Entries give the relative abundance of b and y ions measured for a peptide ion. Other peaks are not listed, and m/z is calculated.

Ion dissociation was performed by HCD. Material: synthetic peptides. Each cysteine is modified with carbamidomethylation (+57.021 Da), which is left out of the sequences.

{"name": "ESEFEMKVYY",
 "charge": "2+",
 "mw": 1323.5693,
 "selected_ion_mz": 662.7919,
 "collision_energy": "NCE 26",
 "mz_values": [182.081, 217.082, 345.145, 346.124, 444.213, 490.233, 490.723, 493.193, 572.308, 622.235, 703.348, 753.276, 832.391, 881.371, 979.459, 980.439, 1108.502, 1143.503, 1195.534],
 "intensity_values": [100, 17, 70, 14, 3, 8, 5, 4, 26, 9, 43, 9, 40, 11, 40, 78, 14, 32, 4],
 "label": ["y1", "b2", "y2", "b3", "y3", "y7^2", "b8^2", "b4", "y4", "b5", "y5", "b6", "y6", "b7", "y7", "b8", "y8", "b9", "y9"]}

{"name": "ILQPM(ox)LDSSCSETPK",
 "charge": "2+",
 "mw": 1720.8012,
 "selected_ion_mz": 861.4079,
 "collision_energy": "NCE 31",
 "mz_values": [147.113, 227.175, 244.166, 345.213, 355.234, 635.768, 684.294, 721.319, 808.351, 895.383, 1010.410, 1123.494, 1270.529, 1367.582],
 "intensity_values": [4, 31, 29, 10, 14, 4, 100, 4, 6, 29, 25, 26, 10, 62],
 "label": ["y1", "b2", "y2", "y3", "b3", "y11^2", "y12^2", "y6", "y7", "y8", "y9", "y10", "y11", "y12"]}

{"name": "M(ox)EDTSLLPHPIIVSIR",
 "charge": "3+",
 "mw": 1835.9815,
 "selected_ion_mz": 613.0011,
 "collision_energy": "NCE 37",
 "mz_values": [175.119, 277.085, 288.203, 375.235, 392.112, 399.266, 467.795, 474.303, 493.160, 516.322, 572.864, 587.388, 629.406, 672.922, 693.276, 700.472, 723.446, 780.959, 797.524, 806.360, 845.480, 934.583, 1031.636, 1144.720, 1257.804],
 "intensity_values": [10, 7, 1, 4, 7, 7, 8, 7, 1, 8, 2, 19, 1, 2, 1, 9, 1, 1, 100, 1, 1, 9, 46, 4, 1],
 "label": ["y1", "b2", "y2", "y3", "b3", "y7^2", "y8^2", "y4", "b4", "y9^2", "y10^2", "y5", "y11^2", "y12^2", "b6", "y6", "y13^2", "y14^2", "y7", "b7", "y15^2", "y8", "y9", "y10", "y11"]}

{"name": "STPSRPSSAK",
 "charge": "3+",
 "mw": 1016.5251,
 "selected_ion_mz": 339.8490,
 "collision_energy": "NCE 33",
 "mz_values": [147.113, 189.087, 218.150, 305.182, 366.704, 392.214, 415.230, 489.267, 732.400],
 "intensity_values": [100, 43, 15, 12, 39, 8, 76, 22, 52],
 "label": ["y1", "b2", "y2", "y3", "y7^2", "y4", "y8^2", "y5", "y7"]}

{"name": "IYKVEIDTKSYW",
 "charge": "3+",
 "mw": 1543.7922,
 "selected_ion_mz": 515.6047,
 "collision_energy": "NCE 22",
 "mz_values": [205.097, 277.155, 317.184, 342.671, 368.160, 373.726, 400.185, 405.250, 431.239, 455.193, 456.727, 481.763, 504.318, 545.811, 570.782, 583.287, 589.327, 633.361, 634.830, 670.858, 684.335, 716.361, 746.445, 799.362, 861.472, 912.446, 962.519, 1041.489, 1140.557, 1177.646],
 "intensity_values": [13, 6, 2, 2, 1, 5, 2, 1, 7, 1, 2, 1, 1, 1, 1, 3, 3, 11, 40, 12, 9, 100, 3, 16, 1, 3, 1, 2, 3, 1],
 "label": ["y1", "b2", "b5^2", "y5^2", "y2", "b6^2", "y6^2", "b3", "b7^2", "y3", "y7^2", "b8^2", "b4", "b9^2", "y9^2", "y4", "b10^2", "b5", "y10^2", "b11^2", "y5", "y11^2", "b6", "y6", "b7", "y7", "b8", "y8", "y9", "b10"]}

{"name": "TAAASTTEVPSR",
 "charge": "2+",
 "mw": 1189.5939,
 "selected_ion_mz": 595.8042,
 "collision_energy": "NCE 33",
 "mz_values": [173.092, 175.119, 244.129, 315.166, 359.204, 458.272, 587.315, 688.362, 733.336, 789.410, 876.442, 947.479, 1018.516],
 "intensity_values": [87, 9, 88, 15, 49, 35, 28, 59, 6, 59, 100, 65, 55],
 "label": ["b2", "y1", "b3", "b4", "y3", "y4", "y5", "y6", "b8", "y7", "y8", "y9", "y10"]}

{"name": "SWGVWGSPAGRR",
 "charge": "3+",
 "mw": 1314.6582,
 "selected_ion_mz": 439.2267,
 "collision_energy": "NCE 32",
 "mz_values": [175.119, 274.119, 278.669, 322.185, 331.140, 350.696, 388.242, 430.208, 443.736, 459.279, 493.270, 521.781, 556.331, 614.820, 643.363, 700.385, 886.464],
 "intensity_values": [9, 16, 7, 5, 10, 13, 1, 1, 41, 1, 9, 100, 7, 3, 1, 7, 5],
 "label": ["y1", "b2", "y5^2", "y6^2", "b3", "y7^2", "y3", "b4", "y8^2", "y4", "y9^2", "y10^2", "y5", "y11^2", "y6", "y7", "y8"]}

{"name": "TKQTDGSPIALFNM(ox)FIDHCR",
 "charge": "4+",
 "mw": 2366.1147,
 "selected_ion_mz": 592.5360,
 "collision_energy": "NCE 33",
 "mz_values": [175.119, 230.150, 316.156, 335.150, 350.663, 358.208, 359.672, 408.198, 424.198, 472.209, 497.715, 550.602, 554.737, 574.283, 587.235, 628.271, 631.305, 684.813, 700.320, 718.337, 720.332, 776.874, 815.389, 825.400, 847.388, 928.473, 994.423, 999.511, 1108.466, 1255.535],
 "intensity_values": [17, 16, 2, 29, 18, 8, 4, 28, 4, 62, 11, 10, 36, 13, 67, 78, 8, 39, 100, 74, 89, 13, 13, 14, 47, 13, 13, 12, 15, 8],
 "label": ["y1", "b2", "b6^2", "y2", "y5^2", "b3", "b7^2", "b8^2", "y6^2", "y3", "y7^2", "y13^3", "y8^2", "b5", "y4", "y9^2", "b6", "y10^2", "y5", "b7", "y11^2", "y12^2", "b8", "y13^2", "y6", "b9", "y7", "b10", "y8", "y9"]}

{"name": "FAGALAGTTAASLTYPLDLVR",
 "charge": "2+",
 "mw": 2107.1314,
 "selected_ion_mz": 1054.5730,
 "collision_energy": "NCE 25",
 "mz_values": [175.119, 274.187, 347.171, 387.271, 460.255, 502.298, 531.293, 588.314, 689.362, 712.435, 790.409, 824.949, 861.446, 875.499, 932.484, 976.546, 1089.630, 1176.662, 1233.647, 1247.699, 1318.737, 1396.711, 1419.784, 1520.832, 1577.853, 1648.891],
 "intensity_values": [16, 5, 12, 10, 20, 5, 33, 8, 14, 100, 14, 5, 14, 50, 14, 59, 32, 47, 10, 55, 47, 5, 44, 19, 43, 23],
 "label": ["y1", "y2", "b4", "y3", "b5", "y4", "b6", "b7", "b8", "y6", "b9", "y16^2", "b10", "y7", "b11", "y8", "y9", "y10", "b14", "y11", "y12", "b15", "y13", "y14", "y15", "y16"]}

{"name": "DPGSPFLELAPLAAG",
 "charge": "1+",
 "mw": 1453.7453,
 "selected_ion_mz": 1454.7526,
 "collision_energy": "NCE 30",
 "mz_values": [357.140, 428.250, 499.287, 601.262, 714.346, 843.388, 956.472, 1027.510, 1379.721],
 "intensity_values": [26, 54, 26, 24, 58, 100, 90, 81, 12],
 "label": ["b4", "y5", "y6", "b6", "b7", "b8", "b9", "b10", "b14"]}